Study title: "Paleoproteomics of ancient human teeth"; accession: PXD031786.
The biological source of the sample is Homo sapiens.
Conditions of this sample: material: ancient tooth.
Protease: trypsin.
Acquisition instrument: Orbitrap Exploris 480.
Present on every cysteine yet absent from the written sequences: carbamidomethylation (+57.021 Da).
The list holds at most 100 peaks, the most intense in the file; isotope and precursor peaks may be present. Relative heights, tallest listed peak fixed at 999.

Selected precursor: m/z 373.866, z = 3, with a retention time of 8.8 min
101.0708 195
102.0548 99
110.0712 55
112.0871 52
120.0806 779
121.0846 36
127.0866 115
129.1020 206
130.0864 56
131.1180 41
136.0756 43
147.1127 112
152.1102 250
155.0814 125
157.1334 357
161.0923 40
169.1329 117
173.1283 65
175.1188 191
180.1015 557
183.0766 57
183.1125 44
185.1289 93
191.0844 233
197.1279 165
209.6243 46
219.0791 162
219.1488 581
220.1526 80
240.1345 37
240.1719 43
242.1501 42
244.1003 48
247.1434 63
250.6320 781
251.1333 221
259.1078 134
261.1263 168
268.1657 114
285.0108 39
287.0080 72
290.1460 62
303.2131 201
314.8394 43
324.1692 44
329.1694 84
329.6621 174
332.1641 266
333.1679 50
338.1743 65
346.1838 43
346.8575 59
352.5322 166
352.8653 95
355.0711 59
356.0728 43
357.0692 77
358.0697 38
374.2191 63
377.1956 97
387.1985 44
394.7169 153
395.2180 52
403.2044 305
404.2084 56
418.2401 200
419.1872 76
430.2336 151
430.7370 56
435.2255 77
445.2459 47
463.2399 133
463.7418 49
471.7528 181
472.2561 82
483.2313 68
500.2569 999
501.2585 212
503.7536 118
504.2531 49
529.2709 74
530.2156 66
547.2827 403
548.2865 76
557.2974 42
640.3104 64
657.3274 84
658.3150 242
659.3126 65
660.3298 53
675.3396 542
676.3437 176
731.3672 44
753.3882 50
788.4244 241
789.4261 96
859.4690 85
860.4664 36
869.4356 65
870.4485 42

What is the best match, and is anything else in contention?
LM(+15.99)ALQEDRK
Certainty: 0.99
Alternatives: n/a

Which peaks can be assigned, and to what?
147.1127 is y1 +K | 303.2131 is y2 +R | 152.1102 is y2(2+) | 418.2401 is y3 +D | 209.6243 is y3(2+) | 547.2827 is y4 +E | 675.3396 is y5 +Q | 338.1743 is y5(2+) | 788.4244 is y6 +L | 394.7169 is y6(2+) | 859.4690 is y7 +A | 430.2336 is y7(2+) | 503.7536 is y8(2+) +M(+15.99) | 261.1263 is b2 +LM(+15.99) | 332.1641 is b3 +A | 445.2459 is b4 +L | 129.1020 is y1-H2O | 130.0864 is y1-NH3 | 529.2709 is y4-H2O | 657.3274 is y5-H2O | 658.3150 is y5-NH3 | 329.1694 is y5-H2O(2+) | 329.6621 is y5-NH3(2+) | 471.7528 is y8-CH4SO(2+) | 197.1279 is b2-CH4SO | 268.1657 is b3-CH4SO | 352.5322 is prec-CH4SO(3+) | 101.0708 is immonium Q | 102.0548 is immonium E | 112.0871 is immonium R-NH3 | 333.1679 is b3 13C | 352.8653 is prec-CH4SO(3+) 13C | 395.2180 is y6(2+) 13C | 430.7370 is y7(2+) 13C | 472.2561 is y8-CH4SO(2+) 13C | 504.2531 is y8(2+) 13C | 548.2865 is y4 13C | 659.3126 is y5-NH3 13C | 676.3437 is y5 13C | 789.4261 is y6 13C | 860.4664 is y7 13C

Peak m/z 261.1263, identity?
Ion b2 is the peak at m/z 261.1263: the first 2 residues (LM), charge 1+.

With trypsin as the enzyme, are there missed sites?
1: after R8.

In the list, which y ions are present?
y1, y2, y3, y4, y5, y6, y7 and y8.